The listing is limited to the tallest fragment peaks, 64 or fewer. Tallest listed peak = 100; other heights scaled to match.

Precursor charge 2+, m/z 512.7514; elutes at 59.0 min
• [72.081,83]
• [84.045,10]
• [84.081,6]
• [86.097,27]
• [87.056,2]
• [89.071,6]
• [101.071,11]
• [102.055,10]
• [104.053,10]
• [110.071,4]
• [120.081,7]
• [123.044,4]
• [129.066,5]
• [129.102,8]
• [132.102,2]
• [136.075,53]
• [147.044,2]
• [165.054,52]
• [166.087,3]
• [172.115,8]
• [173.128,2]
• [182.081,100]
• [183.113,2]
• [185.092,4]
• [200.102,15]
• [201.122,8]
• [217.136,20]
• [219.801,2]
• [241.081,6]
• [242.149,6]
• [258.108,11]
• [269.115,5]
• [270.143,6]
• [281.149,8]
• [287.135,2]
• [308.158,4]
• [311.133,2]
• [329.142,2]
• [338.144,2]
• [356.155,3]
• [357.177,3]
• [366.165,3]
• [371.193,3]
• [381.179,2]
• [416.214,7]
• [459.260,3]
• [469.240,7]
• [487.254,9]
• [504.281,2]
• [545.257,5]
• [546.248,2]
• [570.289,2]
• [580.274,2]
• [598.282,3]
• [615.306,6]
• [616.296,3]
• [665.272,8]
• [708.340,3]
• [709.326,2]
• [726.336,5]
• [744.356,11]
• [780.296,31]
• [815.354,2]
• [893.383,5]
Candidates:
* AQSSLQEVY: 0.99
Calculated monoisotopic mass: 1023.4873 Da
Explained intensity: 62%
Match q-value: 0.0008
Protein's organism: Homo sapiens
Observed mass: 1023.488 Da
Order taken from the database: A1-Q2, S4-L5
Fragment ions:
72.081 → imm V
84.045 → imm E-H2O
86.097 → imm L/I
101.071 → imm Q
102.055 → imm E
136.075 → imm Y
173.128 → internal-SL-CO
182.081 → y(1)
183.113 → internal-SL-H2O
200.102 → b(2)
201.122 → internal-SL
242.149 → internal-LQ
258.108 → internal-QE
281.149 → y(2)
287.135 → b(3)
356.155 → b(4)-H2O
357.177 → internal-QEV
371.193 → internal-LQE
416.214 → internal-QSSL
469.240 → b(5)-H2O
487.254 → b(5)
598.282 → b(6)-NH3
615.306 → b(6)
726.336 → b(7)-H2O
744.356 → b(7)

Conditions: The sample was sourced from Homo sapiens. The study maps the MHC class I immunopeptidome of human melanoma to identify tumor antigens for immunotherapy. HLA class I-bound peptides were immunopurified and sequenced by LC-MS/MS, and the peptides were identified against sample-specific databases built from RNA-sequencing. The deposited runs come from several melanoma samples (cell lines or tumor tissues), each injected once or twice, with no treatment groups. Conditions of this sample: extract: MHC class I immunoprecipitated peptides. Measurement was carried out with no protease digestion. The instrument was orbitrap.